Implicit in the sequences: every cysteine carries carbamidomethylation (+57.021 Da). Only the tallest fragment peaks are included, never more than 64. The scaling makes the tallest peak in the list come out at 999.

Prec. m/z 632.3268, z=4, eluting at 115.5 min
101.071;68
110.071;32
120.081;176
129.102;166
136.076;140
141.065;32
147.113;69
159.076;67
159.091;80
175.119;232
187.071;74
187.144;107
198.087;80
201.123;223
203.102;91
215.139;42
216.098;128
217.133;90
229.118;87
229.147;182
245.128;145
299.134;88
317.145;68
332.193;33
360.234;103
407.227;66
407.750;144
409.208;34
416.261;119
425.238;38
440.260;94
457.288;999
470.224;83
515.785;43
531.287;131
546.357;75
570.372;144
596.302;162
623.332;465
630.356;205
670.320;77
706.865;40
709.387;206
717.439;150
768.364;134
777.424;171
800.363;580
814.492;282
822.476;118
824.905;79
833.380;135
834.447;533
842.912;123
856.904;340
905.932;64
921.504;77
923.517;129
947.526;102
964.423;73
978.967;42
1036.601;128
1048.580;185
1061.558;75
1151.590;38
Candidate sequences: {"KSGINSLQWHM(ox)GEDIPFIPGKR": 0.90}
PTMs: oxidation on M11
Monoisotopic mass: 2525.2849 Da
Error: -2.7 ppm
Intensity explained: 40%
Backbone bonds with an ion: 8 of 21
Measured neutral mass: 2525.278 Da
Residues the ladder does not order: K1-H10, M11-D14, G20-K21
Labelled peaks:
y4: 457.288
b14++: 800.363
b15++: 856.904
y7: 814.492
y1: 175.119
y4++: 229.147
imm(F): 120.081
y6: 717.439
y7++: 407.750
y5: 570.372
y3: 360.234
y4-NH3: 440.260
imm(W): 159.091
imm(Q): 101.071
b17++: 978.967
b10: 1151.590
imm(H): 110.071
Further peaks fit a co-eluting peptide: QSTLGFVDQLR (2+), giving b2 216.098, b3 317.145, y3 416.261, y4 531.287, y5 630.356, y6 777.424, y7 834.447, y8 947.526, y9 1048.580

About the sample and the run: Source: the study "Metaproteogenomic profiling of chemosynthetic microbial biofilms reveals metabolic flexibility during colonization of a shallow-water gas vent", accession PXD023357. Recorded for this sample: organism: microbial mat metagenome (Epsilon- and Gammaproteobacteria); material: filamentous microbial biofilm; setting: shallow-water marine gas vent, about 3 m depth; extract: total protein, Laemmli buffer and urea, in-gel trypsin digest; method: label-free nanoLC-MS/MS, C18, Q Exactive HF, data-dependent acquisition. The digestion used trypsin.